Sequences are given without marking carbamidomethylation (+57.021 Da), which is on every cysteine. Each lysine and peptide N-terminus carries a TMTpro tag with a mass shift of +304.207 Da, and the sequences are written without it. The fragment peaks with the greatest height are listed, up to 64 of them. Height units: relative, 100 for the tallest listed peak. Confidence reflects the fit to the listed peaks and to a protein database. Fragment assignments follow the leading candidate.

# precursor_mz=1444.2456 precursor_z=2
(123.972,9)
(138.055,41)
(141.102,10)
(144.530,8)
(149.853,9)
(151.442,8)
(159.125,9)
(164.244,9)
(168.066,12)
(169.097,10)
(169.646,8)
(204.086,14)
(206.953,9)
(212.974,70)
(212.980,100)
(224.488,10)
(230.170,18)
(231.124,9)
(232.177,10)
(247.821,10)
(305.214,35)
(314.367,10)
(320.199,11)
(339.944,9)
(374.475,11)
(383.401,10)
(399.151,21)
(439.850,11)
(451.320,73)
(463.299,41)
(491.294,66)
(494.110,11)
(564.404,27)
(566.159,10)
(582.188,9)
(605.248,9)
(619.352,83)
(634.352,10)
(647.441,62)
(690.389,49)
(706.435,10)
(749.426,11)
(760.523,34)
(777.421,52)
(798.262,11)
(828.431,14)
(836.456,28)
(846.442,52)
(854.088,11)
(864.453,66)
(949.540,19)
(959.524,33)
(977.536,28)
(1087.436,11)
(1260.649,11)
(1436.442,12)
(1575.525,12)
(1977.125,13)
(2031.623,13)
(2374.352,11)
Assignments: 451.320 (y1 +K), 564.404 (y2 +L), 491.294 (b1 +W), 619.352 (b2 +Q), 690.389 (b3 +A), 777.421 (b4 +S), 864.453 (b5 +S), 977.536 (b6 +L), 1260.649 (b9 +PAD), 647.441 (y3-CH4SO), 760.523 (y4-CH4SO), 846.442 (b5-H2O), 959.524 (b6-H2O), 463.299 (a1), 749.426 (a4), 836.456 (a5), 949.540 (a6), 141.102 (PA-CO internal), 169.097 (PA internal), 399.151 (PADD internal), 305.214 (intact tag)
Leading candidate: WQASSLPADDLCTENAIM[Oxidation]LK
Conf.: 90%
Modifications: oxidation on M18; Cleavages seen: 9 of 19; Neutral mass: 2886.477 Da

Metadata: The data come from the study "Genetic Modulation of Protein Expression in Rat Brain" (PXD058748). The sample is from Rattus norvegicus. The sample: material: whole brain. Digestion: trypsin. Mass spectrometer Orbitrap Fusion, fragmentation HCD.